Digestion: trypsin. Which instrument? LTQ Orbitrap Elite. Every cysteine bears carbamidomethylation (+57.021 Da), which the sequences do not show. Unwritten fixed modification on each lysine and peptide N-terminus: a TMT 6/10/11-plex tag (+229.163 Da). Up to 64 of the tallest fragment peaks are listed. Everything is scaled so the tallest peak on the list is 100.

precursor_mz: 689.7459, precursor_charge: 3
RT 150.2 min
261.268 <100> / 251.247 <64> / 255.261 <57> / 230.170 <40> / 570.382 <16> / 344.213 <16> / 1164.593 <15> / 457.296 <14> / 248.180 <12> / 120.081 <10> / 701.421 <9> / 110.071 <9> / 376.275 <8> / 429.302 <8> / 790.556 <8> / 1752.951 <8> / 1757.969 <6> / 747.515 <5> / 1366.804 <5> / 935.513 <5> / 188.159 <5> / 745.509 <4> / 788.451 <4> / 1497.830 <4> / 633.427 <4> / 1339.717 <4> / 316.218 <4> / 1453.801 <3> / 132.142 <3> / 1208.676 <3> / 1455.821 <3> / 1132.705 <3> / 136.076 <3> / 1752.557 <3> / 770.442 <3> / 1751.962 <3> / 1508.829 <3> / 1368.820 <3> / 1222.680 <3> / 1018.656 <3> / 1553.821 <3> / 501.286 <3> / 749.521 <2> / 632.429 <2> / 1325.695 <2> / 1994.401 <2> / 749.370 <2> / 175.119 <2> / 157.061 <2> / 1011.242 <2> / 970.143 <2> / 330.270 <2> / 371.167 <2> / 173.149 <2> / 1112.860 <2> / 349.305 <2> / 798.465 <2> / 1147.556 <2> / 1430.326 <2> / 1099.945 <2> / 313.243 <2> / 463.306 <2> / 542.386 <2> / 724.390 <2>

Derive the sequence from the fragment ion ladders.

The neutral mass calculated from the precursor m/z 689.7459 and charge 3+ is 2066.216 Da.

Beginning at water plus a proton (19.018), read the y ions from the C-terminus:
y1 376.275: +357.257 = K(+229.16)
y3 790.556: +414.281 = a gap that may be G + K(+229.16) (this step gives no order)
y5 1018.656: +228.100 = a gap that may be D + L/I, or E + V, or M + P, or N + N (this step gives no order)
y6 1132.705: +114.049 = N
y8 1366.804: +234.099 = a gap that may be A + Y, or F + S, or H + P (this step gives no order)
y9 1497.830: +131.026 = M
Remaining mass between the last y ion and MH+: 569.39 = unidentified residues

We read the b series from the N-terminus, starting from a proton (1.007):
b1 344.213: +343.206 = N with the terminal +229.16
b2 457.296: +113.083 = L/I
b3 570.382: +113.086 = L/I
b4 701.421: +131.039 = M
b5 788.451: +87.030 = S
b6 935.513: +147.062 = F
b8 1164.593: +229.080 = a gap that may be D + N (this step gives no order)

Given the precursor mass, the b ion at 1164.593 and the y ion at 1018.656 break bonds that are 115.02 apart: D
Given the precursor mass, the b ion at 1164.593 and the y ion at 790.556 break bonds that are 113.08 apart: L/I

Result: NLLMSFNDL(414.281 Da)K, incomplete where a mass is shown. Read L as L or I.

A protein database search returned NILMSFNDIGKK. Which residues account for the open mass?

Gap 414.281 -> GK(tmt) (414.279)
The peptide's calculated mass is 2066.217 Da.

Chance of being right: 99%
Ion assignments: 376.275 = y1, 790.556 = y3, 1018.656 = y5, 1132.705 = y6, 1366.804 = y8, 1497.830 = y9, 344.213 = b1, 457.296 = b2, 570.382 = b3, 701.421 = b4, 788.451 = b5, 935.513 = b6, 1164.593 = b8, 770.442 = b5-H2O, 1147.556 = b8-NH3, 316.218 = a1, 429.302 = a2, 542.386 = a3, 120.081 = imm(F), 230.170 = whole tag